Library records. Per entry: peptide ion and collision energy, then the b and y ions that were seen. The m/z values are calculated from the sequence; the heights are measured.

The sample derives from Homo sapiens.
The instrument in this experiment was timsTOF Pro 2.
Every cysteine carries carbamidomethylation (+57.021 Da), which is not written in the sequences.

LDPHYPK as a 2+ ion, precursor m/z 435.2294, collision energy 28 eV
641.341 | 999 = y5,
407.229 | 610 = y3,
544.288 | 371 = y4,
244.166 | 327 = y2,
463.230 | 316 = b4,
229.118 | 253 = b2,
756.367 | 239 = y6,
626.293 | 198 = b5

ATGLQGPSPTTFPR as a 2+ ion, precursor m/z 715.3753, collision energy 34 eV
910.463 | 999 = b10,
805.420 | 740 = y7,
959.495 | 706 = y9,
528.278 | 534 = b6,
471.256 | 517 = b5,
712.362 | 482 = b8,
1011.511 | 456 = b11,
343.198 | 448 = b4,
718.388 | 422 = y6,
1087.553 | 353 = y10,
902.473 | 319 = y8,
1200.637 | 284 = y11

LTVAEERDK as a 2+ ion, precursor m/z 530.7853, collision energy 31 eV
747.363 | 999 = y6,
846.432 | 860 = y7,
947.479 | 548 = y8,
418.241 | 520 = y3,
547.283 | 506 = y4,
676.326 | 486 = y5,
914.458 | 208 = b8,
799.431 | 194 = b7,
262.140 | 160 = y2

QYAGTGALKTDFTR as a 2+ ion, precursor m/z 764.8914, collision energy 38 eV
639.310 | 999 = y5,
767.405 | 966 = y6,
423.235 | 917 = y3,
1166.616 | 900 = y11,
880.489 | 793 = y7,
292.129 | 702 = b2,
521.235 | 595 = b5,
538.262 | 487 = y4,
951.526 | 471 = y8,
363.166 | 462 = b3,
1106.548 | 462 = b11,
1237.654 | 438 = y12,
649.294 | 429 = b7,
1008.547 | 264 = y9,
991.521 | 256 = b10,
1109.595 | 248 = y10

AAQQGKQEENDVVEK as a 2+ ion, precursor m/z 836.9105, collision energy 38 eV
456.220 | 999 = b5,
474.292 | 881 = y4,
584.315 | 676 = b6,
970.459 | 470 = b9,
841.416 | 411 = b8,
375.224 | 372 = y3,
1089.506 | 313 = y9,
712.374 | 274 = b7

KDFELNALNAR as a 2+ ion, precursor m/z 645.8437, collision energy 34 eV
818.404 | 999 = b7,
658.363 | 977 = y6,
473.283 | 909 = y4,
771.447 | 808 = y7,
900.490 | 786 = y8,
520.240 | 719 = b4,
360.199 | 674 = y3,
633.324 | 629 = b5,
747.367 | 595 = b6,
391.198 | 494 = b3,
544.320 | 494 = y5,
1162.585 | 471 = y10,
1047.558 | 404 = y9,
246.156 | 225 = y2

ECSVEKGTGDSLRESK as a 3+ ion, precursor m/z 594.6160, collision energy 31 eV
496.754 | 999 = y9++,
653.833 | 927 = y12++,
746.884 | 805 = y14++,
446.230 | 704 = y8++,
589.312 | 690 = y11++,
891.453 | 676 = y8,
632.373 | 518 = y5,
417.719 | 496 = y7++,
703.368 | 496 = y13++,
377.113 | 489 = b3,
476.181 | 446 = b4,
818.368 | 439 = b15++,
834.432 | 439 = y7,
719.405 | 431 = y6,
1063.436 | 381 = b10,
826.899 | 374 = y15++,
290.081 | 367 = b2,
1049.522 | 359 = y10,
519.289 | 352 = y4,
1306.660 | 302 = y12,
992.501 | 230 = y9,
360.206 | 137 = y6++

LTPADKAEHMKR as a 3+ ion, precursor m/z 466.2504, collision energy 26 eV
591.806 | 999 = y10++,
899.488 | 597 = y7,
771.393 | 451 = y6,
543.280 | 431 = y9++,
507.761 | 356 = y8++,
571.313 | 219 = y4,
386.200 | 184 = y6++,
303.214 | 164 = y2,
450.248 | 162 = y7++,
700.356 | 129 = y5,
1014.515 | 128 = y8,
286.160 | 86 = y4++,
434.254 | 83 = y3,
642.330 | 70 = y11++,
1085.552 | 68 = y9

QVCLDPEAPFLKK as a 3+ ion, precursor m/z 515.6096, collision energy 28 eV
703.450 | 999 = y6,
535.360 | 578 = y4,
388.165 | 539 = b3,
316.710 | 532 = y5++,
352.229 | 480 = y6++,
632.413 | 441 = y5,
929.545 | 363 = y8,
832.493 | 350 = y7,
616.276 | 337 = b5,
388.292 | 324 = y3,
1044.572 | 266 = y9

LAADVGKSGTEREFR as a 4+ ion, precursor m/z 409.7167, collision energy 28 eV
583.799 | 999 = y10++,
633.333 | 674 = y11++,
322.187 | 550 = y2,
555.289 | 526 = y9++,
690.847 | 488 = y12++,
447.725 | 378 = y7++,
894.443 | 373 = y7,
491.241 | 306 = y8++,
736.374 | 272 = y5,
981.475 | 263 = y8,
451.230 | 234 = y3,
607.331 | 48 = y4